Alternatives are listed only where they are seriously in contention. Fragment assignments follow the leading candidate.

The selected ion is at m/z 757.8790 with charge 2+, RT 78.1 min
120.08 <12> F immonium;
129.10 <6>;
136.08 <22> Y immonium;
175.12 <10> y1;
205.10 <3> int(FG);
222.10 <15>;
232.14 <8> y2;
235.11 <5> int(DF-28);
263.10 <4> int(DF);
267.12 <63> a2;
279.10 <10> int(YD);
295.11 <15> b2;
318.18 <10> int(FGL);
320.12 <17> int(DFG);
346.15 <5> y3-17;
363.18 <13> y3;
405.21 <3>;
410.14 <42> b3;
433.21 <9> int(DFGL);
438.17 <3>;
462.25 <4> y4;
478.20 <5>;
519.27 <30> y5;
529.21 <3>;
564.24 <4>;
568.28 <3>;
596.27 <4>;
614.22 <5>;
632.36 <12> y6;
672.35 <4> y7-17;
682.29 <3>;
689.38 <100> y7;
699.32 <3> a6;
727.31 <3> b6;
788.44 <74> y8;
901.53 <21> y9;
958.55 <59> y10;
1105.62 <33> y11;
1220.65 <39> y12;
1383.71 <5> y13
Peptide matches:
1. MYDFGLVGLGVMGR	99%
Mods: none
Molecular formula: C68H107N17O18S2
Monoisotopic mass: 1513.7421 Da
Cleavages seen: 13 of 13
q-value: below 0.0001
Neutral mass: 1513.743 Da
Order not shown by the fragments: none

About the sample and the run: Sample: Maribacter sp. MAR_2009_72. Sample details: strain: MAR_2009_72 (DSM 29384); material: cells; medium: HaHa_100V with 0.3 g/L casamino acids; treatment: galactose; dose: 2 g/L; time: harvest at OD600 0.25. Digest: trypsin. Instrument = Q Exactive HF; fragmentation = HCD.